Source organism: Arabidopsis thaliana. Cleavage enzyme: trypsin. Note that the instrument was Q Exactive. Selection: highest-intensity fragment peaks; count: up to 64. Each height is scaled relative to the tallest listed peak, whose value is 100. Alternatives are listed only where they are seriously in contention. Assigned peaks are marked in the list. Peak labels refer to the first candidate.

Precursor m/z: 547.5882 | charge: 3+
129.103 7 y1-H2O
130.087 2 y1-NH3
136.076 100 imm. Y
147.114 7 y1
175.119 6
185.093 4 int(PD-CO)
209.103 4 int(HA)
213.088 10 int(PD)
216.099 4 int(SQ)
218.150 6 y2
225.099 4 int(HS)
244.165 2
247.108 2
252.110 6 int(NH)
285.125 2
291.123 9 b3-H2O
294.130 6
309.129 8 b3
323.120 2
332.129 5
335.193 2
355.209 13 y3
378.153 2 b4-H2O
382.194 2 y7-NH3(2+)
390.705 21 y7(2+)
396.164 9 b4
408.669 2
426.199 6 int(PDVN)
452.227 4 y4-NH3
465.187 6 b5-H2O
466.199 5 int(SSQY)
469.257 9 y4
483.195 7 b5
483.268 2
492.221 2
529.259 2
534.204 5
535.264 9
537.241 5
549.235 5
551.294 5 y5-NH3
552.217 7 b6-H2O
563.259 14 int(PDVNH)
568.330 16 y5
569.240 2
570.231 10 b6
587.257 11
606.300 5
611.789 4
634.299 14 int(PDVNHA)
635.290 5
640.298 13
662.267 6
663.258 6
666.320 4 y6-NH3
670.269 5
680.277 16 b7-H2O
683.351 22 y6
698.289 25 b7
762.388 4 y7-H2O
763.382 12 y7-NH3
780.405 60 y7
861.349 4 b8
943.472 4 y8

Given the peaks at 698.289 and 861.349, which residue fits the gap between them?
Peak-to-peak difference 163.060; matches tyrosine (Y), residue mass 163.063.

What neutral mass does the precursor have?
1639.743 Da, obtained as 3 × (m/z − 1.00728).

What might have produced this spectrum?
GNHSSSQYPDVNHAK, 0.99